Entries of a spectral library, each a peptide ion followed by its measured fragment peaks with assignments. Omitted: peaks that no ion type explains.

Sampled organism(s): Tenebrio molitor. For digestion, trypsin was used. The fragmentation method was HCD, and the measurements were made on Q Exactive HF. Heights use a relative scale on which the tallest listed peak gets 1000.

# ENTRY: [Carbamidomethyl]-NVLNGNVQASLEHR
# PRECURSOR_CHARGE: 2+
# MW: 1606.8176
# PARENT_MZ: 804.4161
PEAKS
110.071/155 = imm(H)
144.076/214 = a1
172.071/235 = b1
175.119/422 = y1
243.145/1000 = a2
271.140/822 = b2
285.153/113 = LNG internal
312.176/240 = y2
641.329/223 = y5
712.365/204 = y6
840.435/299 = y7
939.495/97 = y8
1053.530/123 = y9
1110.565/334 = y10
1207.573/159 = y11-NH3
1224.604/432 = y11
1337.681/584 = y12
Posterior probability: 85%